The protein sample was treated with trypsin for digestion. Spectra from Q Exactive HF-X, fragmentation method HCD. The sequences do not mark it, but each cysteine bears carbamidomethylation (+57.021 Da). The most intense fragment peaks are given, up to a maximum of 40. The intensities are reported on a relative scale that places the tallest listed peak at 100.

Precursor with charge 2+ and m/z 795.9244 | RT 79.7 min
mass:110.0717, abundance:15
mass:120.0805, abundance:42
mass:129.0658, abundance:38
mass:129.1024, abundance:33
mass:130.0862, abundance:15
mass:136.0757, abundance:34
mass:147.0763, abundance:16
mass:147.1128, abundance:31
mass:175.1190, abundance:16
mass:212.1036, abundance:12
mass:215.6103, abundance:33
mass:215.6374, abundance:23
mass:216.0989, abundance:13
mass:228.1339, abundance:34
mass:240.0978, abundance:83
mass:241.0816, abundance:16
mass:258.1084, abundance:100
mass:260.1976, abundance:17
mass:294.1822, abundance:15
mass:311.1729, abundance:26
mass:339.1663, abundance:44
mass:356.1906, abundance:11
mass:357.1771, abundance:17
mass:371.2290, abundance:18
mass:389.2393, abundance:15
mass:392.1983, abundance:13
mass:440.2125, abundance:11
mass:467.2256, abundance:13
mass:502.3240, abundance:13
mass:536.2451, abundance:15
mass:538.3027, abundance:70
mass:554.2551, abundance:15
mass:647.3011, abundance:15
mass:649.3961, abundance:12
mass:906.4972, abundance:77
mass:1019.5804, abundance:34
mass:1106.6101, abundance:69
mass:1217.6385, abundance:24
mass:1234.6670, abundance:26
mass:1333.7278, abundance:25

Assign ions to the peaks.
147.1128 → y1 +K
260.1976 → y2 +I
389.2393 → y3 +E
502.3240 → y4 +L
649.3961 → y5 +F
906.4972 → y8 +GAE
1019.5804 → y9 +L
1106.6101 → y10 +S
1234.6670 → y11 +Q
1333.7278 → y12 +V
258.1084 → b2 +EQ
357.1771 → b3 +V
129.1024 → y1-H2O
130.0862 → y1-NH3
371.2290 → y3-H2O
1217.6385 → y11-NH3
240.0978 → b2-H2O
241.0816 → b2-NH3
339.1663 → b3-H2O
467.2256 → b4-H2O
554.2551 → b5-H2O
129.0658 → int GA
216.0989 → int QS
228.1339 → int QV
356.1906 → int QVQ
120.0805 → imm(F)

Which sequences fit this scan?
  EQVQSLGAEFLEIK [very high, 99%]

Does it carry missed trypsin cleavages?
Count: 0.